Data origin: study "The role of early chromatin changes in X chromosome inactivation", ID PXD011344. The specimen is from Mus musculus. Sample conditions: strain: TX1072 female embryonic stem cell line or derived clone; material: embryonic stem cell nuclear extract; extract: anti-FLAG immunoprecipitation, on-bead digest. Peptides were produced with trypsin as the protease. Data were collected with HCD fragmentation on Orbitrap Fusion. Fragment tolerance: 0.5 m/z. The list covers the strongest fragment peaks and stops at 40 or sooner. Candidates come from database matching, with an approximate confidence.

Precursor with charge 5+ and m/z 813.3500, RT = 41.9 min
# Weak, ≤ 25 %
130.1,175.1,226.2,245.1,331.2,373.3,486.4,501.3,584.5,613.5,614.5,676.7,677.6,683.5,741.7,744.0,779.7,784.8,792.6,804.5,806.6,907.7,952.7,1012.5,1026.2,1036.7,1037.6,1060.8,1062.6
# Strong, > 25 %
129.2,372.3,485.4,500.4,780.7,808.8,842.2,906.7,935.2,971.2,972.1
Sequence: KMAPPPKEVEEDSEDEEMSEDEDDSSGEEEVVIPQK
Confidence: very likely
Other contenders: none close
Formula: C166H260N40O74S2; Theoretical neutral mass: 4061.7253 Da; From protein: Nucleolin (Ncl, P09405); Location: 16-51
Explained peaks:
y1-18 129.2
b3 331.2
y3 372.3
y3 isotope 373.3
y4 485.4
y5 584.5
b12(2+) 676.7
y6 683.5
b14(2+) 784.8
b15(2+) 842.2
b16(2+) 906.7
b17(2+) 971.2
b18(2+) 1036.7